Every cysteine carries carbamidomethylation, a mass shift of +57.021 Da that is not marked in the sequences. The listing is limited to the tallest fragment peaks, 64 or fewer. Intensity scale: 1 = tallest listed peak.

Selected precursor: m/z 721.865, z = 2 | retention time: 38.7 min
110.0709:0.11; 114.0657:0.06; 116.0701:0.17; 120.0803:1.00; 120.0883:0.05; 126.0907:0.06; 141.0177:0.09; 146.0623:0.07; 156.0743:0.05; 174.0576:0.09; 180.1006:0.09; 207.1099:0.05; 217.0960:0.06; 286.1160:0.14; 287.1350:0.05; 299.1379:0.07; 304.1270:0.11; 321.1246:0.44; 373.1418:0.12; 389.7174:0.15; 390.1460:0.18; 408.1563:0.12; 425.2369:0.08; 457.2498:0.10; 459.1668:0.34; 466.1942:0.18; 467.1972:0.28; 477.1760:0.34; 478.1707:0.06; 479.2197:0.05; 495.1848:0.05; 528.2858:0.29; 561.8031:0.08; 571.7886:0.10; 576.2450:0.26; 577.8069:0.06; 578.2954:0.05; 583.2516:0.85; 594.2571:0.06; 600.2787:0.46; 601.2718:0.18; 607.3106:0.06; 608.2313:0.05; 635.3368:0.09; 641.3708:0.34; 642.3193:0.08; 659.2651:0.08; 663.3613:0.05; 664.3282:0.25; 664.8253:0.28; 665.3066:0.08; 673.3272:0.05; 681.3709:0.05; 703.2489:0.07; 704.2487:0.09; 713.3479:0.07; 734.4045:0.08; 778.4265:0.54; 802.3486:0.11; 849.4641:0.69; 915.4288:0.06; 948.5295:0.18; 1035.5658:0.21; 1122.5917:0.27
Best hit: [Acetyl]-MFSSVAHLARANP
ID confidence: 99%
Modified residues: acetylation on the N-terminus; Chemical formula: C63H99N19O18S; From protein: Solute carrier family 25 member 3 (SLC25A3, Q00325); Species: Homo sapiens
What each peak is: 116.07: y1, 457.25: y4, 528.29: y5, 641.37: y6, 778.43: y7, 389.72: y7++, 849.46: y8, 425.24: y8++, 948.53: y9, 1035.57: y10, 1122.59: y11, 561.80: y11++, 635.34: y12++, 174.06: b1, 321.12: b2, 408.16: b3, 495.18: b4, 594.26: b5, 802.35: b7, 915.43: b8, 571.79: b10++, 607.31: b11++, 664.33: b12++, 390.15: b3-H2O, 477.18: b4-H2O, 576.25: b5-H2O, 146.06: a1, 713.35: precursor-NH3++, 110.07: immonium H, 120.08: immonium F, 664.83: b12++ isotope

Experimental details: The sample is from Homo sapiens. Recorded for this sample: material: urine; clinical group: healthy; extract: endogenous peptide fraction (ultrafiltrate); fraction: fraction 6; method: LC-MS/MS, Q Exactive. Precursor fragmentation: HCD.